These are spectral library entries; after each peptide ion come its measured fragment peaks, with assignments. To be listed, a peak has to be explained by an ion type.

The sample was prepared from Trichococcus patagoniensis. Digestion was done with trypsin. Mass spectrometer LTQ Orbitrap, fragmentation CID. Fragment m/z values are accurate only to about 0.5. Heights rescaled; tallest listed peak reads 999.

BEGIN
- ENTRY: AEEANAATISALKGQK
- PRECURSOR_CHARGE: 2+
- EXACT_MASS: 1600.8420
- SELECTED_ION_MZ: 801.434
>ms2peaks
332.1:124 "y3"
460.3:142 "y4"
497.9:120 "b5-NH3"
555.2:136 "y5-H2O"
569.1:148 "b6-NH3"
586.1:158 "b6"
637.0:148 "y13++"
640.2:110 "b7-NH3"
644.2:139 "y6"
701.3:507 "y14++"
731.5:593 "y7"
741.1:103 "b8-NH3"
766.1:173 "y15++"
792.6:567 "precursor-H2O++"
844.2:260 "y8"
945.4:745 "y9"
946.5:103 "y9 13C"
1016.3:999 "y10"
1142.5:139 "b12"
1201.5:333 "y12"
1272.6:128 "y13"
1455.5:199 "b15"
END
Assignment confidence: 99%

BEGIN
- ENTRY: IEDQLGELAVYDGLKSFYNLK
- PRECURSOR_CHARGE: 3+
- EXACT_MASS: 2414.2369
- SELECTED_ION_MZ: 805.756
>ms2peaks
468.1:40 "b4-H2O"
486.1:72 "b4"
759.6:111 "y13++"
768.1:134 "y20+++"
909.4:362 "y16++"
965.8:634 "y17++"
1029.8:46 "y18++"
1079.0:109 "b19++"
1086.9:999 "y19++"
1151.7:218 "y20++"
END
Assignment confidence: 99%

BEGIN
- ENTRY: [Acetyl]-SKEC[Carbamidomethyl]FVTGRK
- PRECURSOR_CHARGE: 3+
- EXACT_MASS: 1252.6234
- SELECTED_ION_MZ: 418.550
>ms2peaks
258.3:88 "b2"
397.2:67 "b6++"
434.3:129 "y7++"
461.3:459 "y4"
462.4:41 "y4 13C"
489.8:338 "y8-H2O++"
498.6:999 "y8++"
560.5:90 "y5"
END
Assignment confidence: 90%
Alternative assignments: SK[Acetyl]EC[Carbamidomethyl]FVTGRK (10%)

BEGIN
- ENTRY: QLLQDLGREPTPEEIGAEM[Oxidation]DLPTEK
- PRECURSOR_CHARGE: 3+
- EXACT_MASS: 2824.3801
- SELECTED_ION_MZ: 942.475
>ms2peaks
474.2:766 "y4"
475.1:308 "y4 13C"
587.4:244 "y5"
787.9:799 "y14++"
795.2:208 "b14-NH3++ or b14-H2O++"
804.1:338 "b14++"
851.3:211 "b15-H2O++"
860.4:529 "b15++"
887.2:367 "y16++"
889.3:219 "b16++"
924.5:215 "b17++ or b8"
978.2:276 "y8"
1049.3:287 "y9"
1053.2:253 "b9 or b19-H2O++"
1058.2:202 "y19++"
1106.2:923 "y10"
1107.4:258 "y10 13C"
1120.0:249 "b20++"
1176.3:999 "b21++"
1251.5:414 "b11"
1252.4:256 "b11 13C"
1292.8:359 "y23++"
1340.2:258 "b24++ or y24-H2O++"
END
Assignment confidence: 99%

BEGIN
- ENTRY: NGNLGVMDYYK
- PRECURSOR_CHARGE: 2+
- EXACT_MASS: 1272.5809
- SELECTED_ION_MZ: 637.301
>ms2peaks
286.0:102 "b3"
371.0:117 "a4"
399.0:376 "b4"
551.7:122 "y9++"
628.5:363 "precursor-H2O++"
719.2:664 "y5"
818.3:107 "y6"
875.4:999 "y7"
988.0:346 "y8"
1110.2:91 "b10-NH3"
END
Assignment confidence: 99%